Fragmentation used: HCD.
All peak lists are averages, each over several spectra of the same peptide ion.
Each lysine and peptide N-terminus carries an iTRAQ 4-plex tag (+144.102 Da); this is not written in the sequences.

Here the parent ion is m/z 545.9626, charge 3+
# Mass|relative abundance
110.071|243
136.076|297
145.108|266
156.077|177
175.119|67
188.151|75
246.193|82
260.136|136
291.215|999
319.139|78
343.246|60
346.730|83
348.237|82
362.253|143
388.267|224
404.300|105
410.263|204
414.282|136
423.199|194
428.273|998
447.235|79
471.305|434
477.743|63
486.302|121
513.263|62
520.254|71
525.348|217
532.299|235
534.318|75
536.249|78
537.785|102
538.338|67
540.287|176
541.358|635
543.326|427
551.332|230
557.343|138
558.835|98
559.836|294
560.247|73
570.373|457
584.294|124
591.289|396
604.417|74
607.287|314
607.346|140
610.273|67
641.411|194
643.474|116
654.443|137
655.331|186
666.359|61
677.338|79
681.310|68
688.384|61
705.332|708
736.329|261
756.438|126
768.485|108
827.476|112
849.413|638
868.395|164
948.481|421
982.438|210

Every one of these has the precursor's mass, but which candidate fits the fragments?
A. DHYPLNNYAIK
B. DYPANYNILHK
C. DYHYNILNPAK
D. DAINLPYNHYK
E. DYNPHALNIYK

B

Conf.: confident
Annotation:
mz,ion
291.215,y1
428.273,y2
541.358,y3
654.443,y4
768.485,y5
607.346,y9^2
260.136,b1
423.199,b2
520.254,b3
591.289,b4
705.332,b5
868.395,b6
982.438,b7
410.263,y2-H2O
677.338,a5
540.287,prec-NH3^3
560.247,int. PANYN
110.071,imm. H
136.076,imm. Y
145.108,whole tag